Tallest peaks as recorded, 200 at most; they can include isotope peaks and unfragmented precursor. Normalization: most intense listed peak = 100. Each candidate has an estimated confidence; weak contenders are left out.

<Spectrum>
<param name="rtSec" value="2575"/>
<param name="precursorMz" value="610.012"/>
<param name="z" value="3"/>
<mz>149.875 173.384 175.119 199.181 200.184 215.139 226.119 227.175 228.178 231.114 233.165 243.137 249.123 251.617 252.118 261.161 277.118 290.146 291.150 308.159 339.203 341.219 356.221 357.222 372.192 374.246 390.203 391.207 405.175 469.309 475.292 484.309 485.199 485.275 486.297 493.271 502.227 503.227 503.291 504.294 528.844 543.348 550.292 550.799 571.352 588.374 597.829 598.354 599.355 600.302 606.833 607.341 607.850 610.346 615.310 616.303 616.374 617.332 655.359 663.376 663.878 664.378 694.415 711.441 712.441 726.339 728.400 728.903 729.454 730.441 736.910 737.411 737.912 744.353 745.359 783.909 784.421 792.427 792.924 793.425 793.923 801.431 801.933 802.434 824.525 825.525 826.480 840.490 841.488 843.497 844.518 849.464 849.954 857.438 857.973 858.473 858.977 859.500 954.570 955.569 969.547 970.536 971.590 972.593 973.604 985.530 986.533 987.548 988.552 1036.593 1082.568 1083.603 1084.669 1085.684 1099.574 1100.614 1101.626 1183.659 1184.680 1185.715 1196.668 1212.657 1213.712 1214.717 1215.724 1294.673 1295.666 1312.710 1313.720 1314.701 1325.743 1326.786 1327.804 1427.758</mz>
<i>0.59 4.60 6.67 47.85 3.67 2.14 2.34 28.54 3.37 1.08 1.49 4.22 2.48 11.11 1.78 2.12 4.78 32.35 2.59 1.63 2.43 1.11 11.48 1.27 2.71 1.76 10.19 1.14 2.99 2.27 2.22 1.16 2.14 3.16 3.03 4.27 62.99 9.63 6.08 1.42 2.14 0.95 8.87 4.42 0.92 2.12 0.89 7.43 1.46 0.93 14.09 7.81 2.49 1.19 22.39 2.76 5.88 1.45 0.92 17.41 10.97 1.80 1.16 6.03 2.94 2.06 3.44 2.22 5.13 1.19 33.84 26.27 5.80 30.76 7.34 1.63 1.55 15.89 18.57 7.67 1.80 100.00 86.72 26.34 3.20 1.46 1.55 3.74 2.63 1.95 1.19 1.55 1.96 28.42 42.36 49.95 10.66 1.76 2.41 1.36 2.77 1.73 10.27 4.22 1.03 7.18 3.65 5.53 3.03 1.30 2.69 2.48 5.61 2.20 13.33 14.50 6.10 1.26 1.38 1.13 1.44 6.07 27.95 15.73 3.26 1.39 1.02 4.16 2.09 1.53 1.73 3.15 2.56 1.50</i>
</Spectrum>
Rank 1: ILEFLLNKLEIPDDR
P(correct): 99%
Mods: none
Theoretical neutral mass: 1827.0142 Da
Share of listed intensity explained: 88%
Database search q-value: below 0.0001
Protein's organism: Ferrimicrobium acidiphilum
Precursor neutral mass: 1827.014 Da
Assigned peaks: 175.119 y1, 199.181 a2, 200.184 a2 13C, 227.175 b2, 228.178 b2 13C, 233.165 int(FL-28), 249.123 int(EF-28), 251.617 y4^2, 252.118 y4^2 13C, 261.161 int(FL), 277.118 int(EF), 290.146 y2, 291.150 y2 13C, 308.159 y5^2, 341.219 int(LLN), 356.221 b3, 357.222 b3 13C, 372.192 int(LEF-18), 374.246 int(FLL), 390.203 int(LEF), 391.207 int(LEF) 13C, 405.175 y3, 475.292 a4, 485.199 y4-17, 485.275 b4-18, 486.297 b8^2, 493.271 y8^2, 502.227 y4, 503.227 y4 13C, 503.291 b4, 504.294 b4 13C, 550.292 y9^2, 588.374 a5, 597.829 y10-18^2, 606.833 y10^2, 607.341 y10^2 13C, 615.310 y5, 616.374 b5, 663.376 y11^2, 663.878 y11^2 13C, 664.378 y11^2 13C2, 711.441 b6-18, 712.441 b6-18 13C, 726.339 y6-18, 728.400 y12-17^2, 728.903 y12-17^2 13C, 729.454 b6, 736.910 y12^2, 737.411 y12^2 13C, 737.912 y12^2 13C2, 744.353 y6, 745.359 y6 13C, 792.427 y13-18^2, 792.924 y13-17^2, 793.425 y13-17^2 13C, 793.923 y13-17^2 13C2, 801.431 y13^2, 801.933 y13^2 13C, 802.434 y13^2 13C2, 843.497 b7, 849.464 y14-17^2, 857.438 y7, 857.973 y14^2, 858.473 y14^2 13C, 858.977 y14^2 13C2, 954.570 b8-17, 955.569 b8-17 13C, 971.590 b8, 972.593 b8 13C, 973.604 b8 13C2, 985.530 y8, 986.533 y8 13C, 1084.669 b9, 1099.574 y9, 1212.657 y10, 1213.712 b10, 1214.717 b10 13C, 1215.724 b10 13C2, 1325.743 y11

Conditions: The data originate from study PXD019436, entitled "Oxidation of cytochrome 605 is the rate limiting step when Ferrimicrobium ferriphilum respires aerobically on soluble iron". The origin of the sample is Ferrimicrobium acidiphilum DSM 19497. Recorded for this sample: strain: DSM 19497; material: cells. Enzymatic digestion was performed using trypsin. The fragmentation method was HCD, and the measurements were made on Orbitrap Fusion.